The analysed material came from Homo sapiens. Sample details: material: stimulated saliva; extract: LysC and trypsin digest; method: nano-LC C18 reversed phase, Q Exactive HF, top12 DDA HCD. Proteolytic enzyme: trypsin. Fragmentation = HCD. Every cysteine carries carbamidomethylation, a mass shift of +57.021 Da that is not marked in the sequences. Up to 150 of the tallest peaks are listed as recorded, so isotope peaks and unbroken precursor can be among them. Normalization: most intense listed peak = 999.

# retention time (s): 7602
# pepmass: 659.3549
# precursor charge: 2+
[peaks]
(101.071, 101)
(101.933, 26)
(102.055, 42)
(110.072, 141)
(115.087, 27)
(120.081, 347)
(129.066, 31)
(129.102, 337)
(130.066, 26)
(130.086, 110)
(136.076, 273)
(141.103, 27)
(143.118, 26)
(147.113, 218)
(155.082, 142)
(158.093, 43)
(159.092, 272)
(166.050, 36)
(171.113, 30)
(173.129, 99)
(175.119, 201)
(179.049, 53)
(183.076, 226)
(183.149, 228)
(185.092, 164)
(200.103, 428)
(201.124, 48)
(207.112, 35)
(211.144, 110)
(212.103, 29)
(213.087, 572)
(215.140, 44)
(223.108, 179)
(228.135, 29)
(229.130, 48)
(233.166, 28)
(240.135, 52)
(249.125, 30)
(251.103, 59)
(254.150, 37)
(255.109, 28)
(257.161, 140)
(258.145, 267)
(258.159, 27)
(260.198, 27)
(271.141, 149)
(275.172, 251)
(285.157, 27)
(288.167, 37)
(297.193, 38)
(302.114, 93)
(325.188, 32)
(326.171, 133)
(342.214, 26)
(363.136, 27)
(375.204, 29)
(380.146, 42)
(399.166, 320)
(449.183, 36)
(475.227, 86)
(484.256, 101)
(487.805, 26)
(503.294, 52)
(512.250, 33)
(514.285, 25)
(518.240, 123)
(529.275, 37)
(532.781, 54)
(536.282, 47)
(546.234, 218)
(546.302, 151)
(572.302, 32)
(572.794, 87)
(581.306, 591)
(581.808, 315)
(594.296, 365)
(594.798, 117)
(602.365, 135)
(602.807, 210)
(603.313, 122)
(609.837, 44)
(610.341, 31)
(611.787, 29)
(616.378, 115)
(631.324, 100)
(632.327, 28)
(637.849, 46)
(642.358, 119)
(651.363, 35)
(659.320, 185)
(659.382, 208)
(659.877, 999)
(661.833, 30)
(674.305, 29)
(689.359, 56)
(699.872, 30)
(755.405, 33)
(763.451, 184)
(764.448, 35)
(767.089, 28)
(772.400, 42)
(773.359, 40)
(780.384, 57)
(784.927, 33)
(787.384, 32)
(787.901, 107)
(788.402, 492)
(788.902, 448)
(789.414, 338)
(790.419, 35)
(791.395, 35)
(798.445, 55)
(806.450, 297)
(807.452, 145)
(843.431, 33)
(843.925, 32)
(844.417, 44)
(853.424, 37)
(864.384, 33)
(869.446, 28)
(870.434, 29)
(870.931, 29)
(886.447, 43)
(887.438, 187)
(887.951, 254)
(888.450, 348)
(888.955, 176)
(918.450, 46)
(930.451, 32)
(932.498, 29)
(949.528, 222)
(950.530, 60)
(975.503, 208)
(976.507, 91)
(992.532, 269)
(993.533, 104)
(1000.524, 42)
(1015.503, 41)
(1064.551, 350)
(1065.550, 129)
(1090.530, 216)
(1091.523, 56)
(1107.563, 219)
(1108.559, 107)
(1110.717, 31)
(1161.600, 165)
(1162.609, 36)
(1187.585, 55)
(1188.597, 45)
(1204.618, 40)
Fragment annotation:
* 147.113 = y1
* 275.172 = y2
* 546.302 = y4
* 806.450 = y6
* 992.532 = y7
* 1107.563 = y8
* 1204.618 = y9
* 602.807 = y9^2
* 211.144 = b2
* 326.171 = b3
* 512.250 = b4
* 772.400 = b6
* 887.438 = b7
* 129.102 = y1-H2O
* 130.086 = y1-NH3
* 257.161 = y2-H2O
* 258.145 = y2-NH3
* 529.275 = y4-NH3
* 642.358 = y5-NH3
* 975.503 = y7-NH3
* 1090.530 = y8-NH3
* 1187.585 = y9-NH3
* 594.296 = y9-NH3^2
* 183.149 = a2
* 484.256 = a4
* 399.166 = PDW internal
* 449.183 = DWF internal
* 546.234 = PDWF internal
* 659.320 = PDWFL internal
* 101.071 = Q immonium
* 120.081 = F immonium
* 159.092 = W immonium
* 594.798 = y9-NH3^2 iso1
* 603.313 = y9^2 iso1
* 807.452 = y6 iso1
* 976.507 = y7-NH3 iso1
* 993.533 = y7 iso1
* 1091.523 = y8-NH3 iso1
* 1108.559 = y8 iso1
* 1188.597 = y9-NH3 iso1
Assignment: IPDWFLN[+0.9840]RQK (0.70) or IPDWFLNRQ[+0.9840]K (0.25)
Protein match: Small ribosomal subunit protein uS13 (RPS18, P62269)
Protein's organism: Homo sapiens
Observed mass: 1316.695 Da